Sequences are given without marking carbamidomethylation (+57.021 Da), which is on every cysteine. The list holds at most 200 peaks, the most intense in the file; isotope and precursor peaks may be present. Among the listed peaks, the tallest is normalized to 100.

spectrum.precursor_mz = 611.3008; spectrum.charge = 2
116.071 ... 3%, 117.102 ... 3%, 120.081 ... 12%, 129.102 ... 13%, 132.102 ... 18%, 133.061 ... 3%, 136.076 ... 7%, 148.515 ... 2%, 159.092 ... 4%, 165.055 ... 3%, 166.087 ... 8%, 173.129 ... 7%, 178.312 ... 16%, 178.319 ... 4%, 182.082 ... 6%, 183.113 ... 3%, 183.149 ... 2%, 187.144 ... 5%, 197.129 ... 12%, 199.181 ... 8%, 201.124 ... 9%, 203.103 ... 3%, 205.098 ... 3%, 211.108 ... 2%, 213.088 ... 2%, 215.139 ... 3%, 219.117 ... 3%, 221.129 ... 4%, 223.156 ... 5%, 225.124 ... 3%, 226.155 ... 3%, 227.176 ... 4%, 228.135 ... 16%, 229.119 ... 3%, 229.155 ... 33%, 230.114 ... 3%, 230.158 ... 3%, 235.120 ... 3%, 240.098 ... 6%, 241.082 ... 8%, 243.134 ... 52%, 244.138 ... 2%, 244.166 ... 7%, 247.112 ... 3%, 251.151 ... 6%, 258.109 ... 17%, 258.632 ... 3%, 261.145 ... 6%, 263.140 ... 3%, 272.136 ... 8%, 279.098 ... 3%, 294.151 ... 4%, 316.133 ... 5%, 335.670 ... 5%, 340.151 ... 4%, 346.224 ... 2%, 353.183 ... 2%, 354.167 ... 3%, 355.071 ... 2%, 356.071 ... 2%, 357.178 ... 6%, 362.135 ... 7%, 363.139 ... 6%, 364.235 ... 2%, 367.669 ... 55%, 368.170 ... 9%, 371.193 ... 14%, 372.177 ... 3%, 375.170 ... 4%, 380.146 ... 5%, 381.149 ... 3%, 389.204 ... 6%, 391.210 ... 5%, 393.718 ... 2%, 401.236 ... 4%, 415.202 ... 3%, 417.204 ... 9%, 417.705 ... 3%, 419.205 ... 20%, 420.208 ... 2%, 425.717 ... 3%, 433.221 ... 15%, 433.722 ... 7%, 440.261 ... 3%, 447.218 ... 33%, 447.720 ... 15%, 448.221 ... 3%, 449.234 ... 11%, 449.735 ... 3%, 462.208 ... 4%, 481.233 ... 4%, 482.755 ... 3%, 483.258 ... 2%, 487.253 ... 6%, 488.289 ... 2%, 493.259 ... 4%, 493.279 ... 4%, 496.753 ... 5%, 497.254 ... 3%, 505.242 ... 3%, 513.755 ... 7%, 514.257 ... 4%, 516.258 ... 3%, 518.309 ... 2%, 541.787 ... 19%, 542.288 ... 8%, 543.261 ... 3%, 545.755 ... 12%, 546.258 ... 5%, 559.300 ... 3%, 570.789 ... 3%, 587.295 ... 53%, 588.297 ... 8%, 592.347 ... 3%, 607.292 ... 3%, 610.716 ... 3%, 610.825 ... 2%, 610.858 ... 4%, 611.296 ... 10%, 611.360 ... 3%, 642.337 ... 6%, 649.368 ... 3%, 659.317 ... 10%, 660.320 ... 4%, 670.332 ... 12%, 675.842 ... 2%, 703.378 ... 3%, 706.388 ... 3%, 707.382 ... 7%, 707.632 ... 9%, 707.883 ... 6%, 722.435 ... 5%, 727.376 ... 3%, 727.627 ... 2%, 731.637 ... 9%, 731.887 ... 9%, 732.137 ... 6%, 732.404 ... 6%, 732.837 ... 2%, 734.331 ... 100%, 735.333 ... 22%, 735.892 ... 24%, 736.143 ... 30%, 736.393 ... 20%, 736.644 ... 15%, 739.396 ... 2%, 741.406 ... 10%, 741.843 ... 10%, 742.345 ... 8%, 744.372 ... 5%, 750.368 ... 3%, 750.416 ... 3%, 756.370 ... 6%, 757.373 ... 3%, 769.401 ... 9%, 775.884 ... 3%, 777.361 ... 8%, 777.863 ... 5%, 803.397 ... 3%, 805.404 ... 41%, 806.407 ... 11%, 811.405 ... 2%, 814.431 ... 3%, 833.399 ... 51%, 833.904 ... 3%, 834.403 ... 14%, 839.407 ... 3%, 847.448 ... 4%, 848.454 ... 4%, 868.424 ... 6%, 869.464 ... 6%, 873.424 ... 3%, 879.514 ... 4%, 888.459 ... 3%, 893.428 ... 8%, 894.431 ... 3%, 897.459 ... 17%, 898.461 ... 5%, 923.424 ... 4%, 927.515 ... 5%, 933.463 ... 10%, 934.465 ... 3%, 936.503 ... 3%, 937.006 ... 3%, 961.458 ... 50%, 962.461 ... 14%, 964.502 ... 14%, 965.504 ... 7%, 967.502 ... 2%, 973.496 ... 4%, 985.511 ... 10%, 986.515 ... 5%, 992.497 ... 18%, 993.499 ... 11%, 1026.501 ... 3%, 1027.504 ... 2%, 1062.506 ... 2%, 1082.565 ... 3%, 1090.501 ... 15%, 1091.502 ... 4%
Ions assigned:
734.33: b6
367.67: b6²⁺
587.30: b5
243.13: y2-H2O
833.40: b7
961.46: b8
805.40: a7
735.33: b6 isotope
419.21: b3
132.10: y1
897.46: b8-CH4SO
258.11: internal QE
228.14: internal VQ
1090.50: b9
371.19: y3-H2O
834.40: b7 isotope
962.46: b8 isotope
545.76: b9²⁺
120.08: immonium F
670.33: b6-CH4SO
806.41: a7 isotope
933.46: a8
368.17: b6²⁺ isotope
417.20: b7²⁺
769.40: b7-CH4SO
588.30: b5 isotope
272.14: b2
261.15: y2
357.18: internal VQE
240.10: internal QE-H2O
389.20: y3
316.13: internal PAM[Oxidation]
546.26: b9²⁺ isotope
898.46: b8-CH4SO isotope
391.21: a3
294.15: b5²⁺
375.17: internal M[Oxidation]VQ
1091.50: b9 isotope
481.23: b8²⁺
247.11: internal M[Oxidation]V
559.30: a5
372.18: y3-NH3
1026.50: b9-CH4SO
934.47: a8 isotope
230.11: internal QE-CO
516.26: b4
803.40: y7
415.20: internal PAM[Oxidation]V
543.26: internal PAM[Oxidation]VQ
219.12: internal M[Oxidation]V-CO
417.71: b7²⁺ isotope
244.14: y2-H2O isotope
1027.50: b9-CH4SO isotope
1062.51: a9
739.40: y7-CH4SO
420.21: b3 isotope
Ranked matches:
- RDFPAM[Oxidation]VQEL 0.99
Precursor error: +0.9 ppm
Share of listed intensity explained: 48%
Bonds covered: 8 of 9
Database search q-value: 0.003
Protein: Lysosomal alpha-glucosidase (GAA, P10253)
Location: 422-431
Organism: Homo sapiens
Measured neutral mass: 1220.587 Da

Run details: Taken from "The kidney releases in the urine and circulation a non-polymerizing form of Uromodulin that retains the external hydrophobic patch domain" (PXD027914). The sample was taken from Homo sapiens. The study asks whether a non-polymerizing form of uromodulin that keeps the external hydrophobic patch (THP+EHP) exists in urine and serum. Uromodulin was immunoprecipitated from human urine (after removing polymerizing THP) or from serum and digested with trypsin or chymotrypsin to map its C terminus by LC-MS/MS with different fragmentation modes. Recorded for this sample: method: Orbitrap Fusion Lumos, chymotrypsin digest, EThcD. The proteins were cleaved with chymotrypsin. MS2 fragmentation method: HCD.